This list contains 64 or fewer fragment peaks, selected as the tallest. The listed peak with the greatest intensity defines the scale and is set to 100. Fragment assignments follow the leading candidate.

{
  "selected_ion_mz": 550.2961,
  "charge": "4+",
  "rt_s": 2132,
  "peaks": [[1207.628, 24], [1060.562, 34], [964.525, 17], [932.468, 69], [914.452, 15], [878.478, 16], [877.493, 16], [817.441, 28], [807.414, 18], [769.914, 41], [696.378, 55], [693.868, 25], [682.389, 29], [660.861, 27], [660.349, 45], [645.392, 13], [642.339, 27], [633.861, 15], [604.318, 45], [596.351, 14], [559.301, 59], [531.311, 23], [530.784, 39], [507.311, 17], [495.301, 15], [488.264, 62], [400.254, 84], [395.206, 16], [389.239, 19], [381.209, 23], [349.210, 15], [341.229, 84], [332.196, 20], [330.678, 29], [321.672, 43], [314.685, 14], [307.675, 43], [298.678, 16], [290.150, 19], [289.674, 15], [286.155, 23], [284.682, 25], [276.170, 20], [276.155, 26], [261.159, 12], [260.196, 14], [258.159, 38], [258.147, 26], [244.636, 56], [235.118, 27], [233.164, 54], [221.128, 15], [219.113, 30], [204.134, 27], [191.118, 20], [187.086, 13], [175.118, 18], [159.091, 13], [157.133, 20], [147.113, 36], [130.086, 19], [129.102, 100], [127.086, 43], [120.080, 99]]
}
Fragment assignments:
ion	m/z
imm F	120.08
b2-17^2	127.09
y1-18	129.10
y1-17	130.09
y1	147.11
internal-FA-28	191.12
internal-FA	219.11
internal-LF-28	233.16
b4^2	244.64
y2-18	258.15
internal-LF	261.16
y2	276.16
internal-FK	276.17
y5-17^2	314.69
b6-18^2	321.67
b6^2	330.68
internal-FAL	332.20
b3	341.23
y3	389.24
b7-18^2	395.21
b4	488.26
b5-64	495.30
y9^2	530.78
b5	559.30
b6-64	596.35
y10^2	604.32
b6-18	642.34
y5	645.39
b6	660.35
y11^2	660.86
y12^2	696.38
y13^2	769.91
b7	807.41
y7	817.44
y8-18	914.45
y8	932.47
y9	1060.56
y10	1207.63
Proposed sequence: RLAM[Oxidation]ATFALFKDGDQKLEK (prob. 0.99)
Calculated monoisotopic mass: 2197.1565 Da
Precursor error: -0.6 ppm
Explained intensity: 70%
Cleavages seen: 14 of 18
From protein: Steroid 17-alpha-hydroxylase/17,20 lyase (CYP17A1, P05093)
Location: 126-144
Taxon: Homo sapiens
Measured neutral mass: 2197.155 Da

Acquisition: Sample species: Homo sapiens. Sample details: clinical group: histologically normal; time: fetal; material: testis; extract: basic reversed-phase peptide fractionation; method: basic reversed-phase fractionation, LTQ Orbitrap Elite; fraction: 02. Enzyme used for proteolysis: trypsin. The data were collected using HCD fragmentation.